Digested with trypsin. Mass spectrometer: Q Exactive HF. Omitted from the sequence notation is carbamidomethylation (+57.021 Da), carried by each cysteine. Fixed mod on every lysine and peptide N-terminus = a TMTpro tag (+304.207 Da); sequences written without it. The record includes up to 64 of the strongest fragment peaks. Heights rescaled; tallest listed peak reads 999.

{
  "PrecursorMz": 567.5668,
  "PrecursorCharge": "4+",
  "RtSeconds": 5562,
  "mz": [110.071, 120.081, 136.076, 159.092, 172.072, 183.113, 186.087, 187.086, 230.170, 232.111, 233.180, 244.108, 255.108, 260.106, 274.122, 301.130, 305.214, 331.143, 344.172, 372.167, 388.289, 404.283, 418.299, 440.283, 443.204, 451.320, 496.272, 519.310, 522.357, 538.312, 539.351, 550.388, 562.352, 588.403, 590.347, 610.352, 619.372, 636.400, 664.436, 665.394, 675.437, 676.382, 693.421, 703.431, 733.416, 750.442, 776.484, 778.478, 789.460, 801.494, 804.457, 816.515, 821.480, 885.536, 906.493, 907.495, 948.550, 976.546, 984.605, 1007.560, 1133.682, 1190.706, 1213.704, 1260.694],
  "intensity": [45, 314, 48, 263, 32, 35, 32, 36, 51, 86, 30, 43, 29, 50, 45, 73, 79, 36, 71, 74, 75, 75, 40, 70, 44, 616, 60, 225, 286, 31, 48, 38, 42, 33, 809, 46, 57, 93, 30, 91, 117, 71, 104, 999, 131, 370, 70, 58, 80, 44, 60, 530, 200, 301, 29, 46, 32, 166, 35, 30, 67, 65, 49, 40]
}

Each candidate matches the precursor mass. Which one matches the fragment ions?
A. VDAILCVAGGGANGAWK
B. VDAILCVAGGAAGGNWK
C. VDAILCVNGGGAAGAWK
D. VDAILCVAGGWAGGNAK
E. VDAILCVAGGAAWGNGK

Answer: D, VDAILCVAGGWAGGNAK. Matched b and y ion counts: 9 for A, 9 for B, 7 for C, 14 for D and 9 for E.

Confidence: 0.99
Peak identities: imm. W (159.092) | int GN (172.072) | int NA (186.087) | int CV-CO (232.111) | int GW (244.108) | int CV (260.106) | int LC (274.122) | int GGW (301.130) | tag ion (305.214) | int CVA (331.143) | int AGGW (372.167) | b1 (404.283) | y1 (451.320) | b2 (519.310) | y2 (522.357) | a3 (562.352) | b3 (590.347) | y3-NH3 (619.372) | y3 (636.400) | a4 (675.437) | y4 (693.421) | b4 (703.431) | y5-NH3 (733.416) | y5 (750.442) | y6-NH3 (804.457) | b5 (816.515) | y6 (821.480) | a6 (948.550) | b6 (976.546) | y7 (1007.560) | b10 (1260.694)